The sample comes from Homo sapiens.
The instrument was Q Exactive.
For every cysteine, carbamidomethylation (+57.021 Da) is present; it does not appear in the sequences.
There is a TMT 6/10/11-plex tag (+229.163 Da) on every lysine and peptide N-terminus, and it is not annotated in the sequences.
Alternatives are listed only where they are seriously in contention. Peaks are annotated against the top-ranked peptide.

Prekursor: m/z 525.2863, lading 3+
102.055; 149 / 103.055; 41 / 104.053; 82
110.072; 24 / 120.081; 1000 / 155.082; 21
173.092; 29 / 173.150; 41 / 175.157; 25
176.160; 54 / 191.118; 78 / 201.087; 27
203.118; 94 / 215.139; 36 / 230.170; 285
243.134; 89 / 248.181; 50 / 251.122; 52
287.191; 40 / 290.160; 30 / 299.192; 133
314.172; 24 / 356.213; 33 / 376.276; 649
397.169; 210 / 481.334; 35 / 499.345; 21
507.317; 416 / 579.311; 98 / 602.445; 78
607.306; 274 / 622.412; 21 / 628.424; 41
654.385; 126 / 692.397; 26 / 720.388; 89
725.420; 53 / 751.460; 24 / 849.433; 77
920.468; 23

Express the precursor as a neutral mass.
By the relation M = (m/z − 1.00728) × 3, M is 1572.837 Da.

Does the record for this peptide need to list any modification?
Yes. Modification entry: phosphorylation on S1.

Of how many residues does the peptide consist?
A total of 9 residues.

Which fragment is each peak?
y1 +K = 376.276 | y2 +M = 507.317 | y3 +F = 654.385 | y4 +A = 725.420 | b1 +S[Phospho] = 397.169 | b3 +PI = 607.306 | b4 +I = 720.388 | b5 +E = 849.433 | b6 +A = 920.468 | b4-H3PO4 = 622.412 | b5-H3PO4 = 751.460 | a3 = 579.311 | a4 = 692.397 | internal EA-CO = 173.092 | internal EA = 201.087 | internal IE-CO = 215.139 | internal IE = 243.134 | internal IEA = 314.172 | internal IIE = 356.213 | imm(E) = 102.055 | imm(M) = 104.053 | imm(F) = 120.081 | intact tag = 230.170

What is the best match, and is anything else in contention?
{"S[Phospho]PIIEAFMK": "very high"}

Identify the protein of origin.
SMC5-SMC6 complex localization factor protein 2 (SLF2, Q8IX21), residues 109 to 117.

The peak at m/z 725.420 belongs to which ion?
You are looking at y4 at m/z 725.420, which corresponds to the last 4 residues (AFMK), charge 1+.

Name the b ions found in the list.
b1, b3, b4, b5 and b6.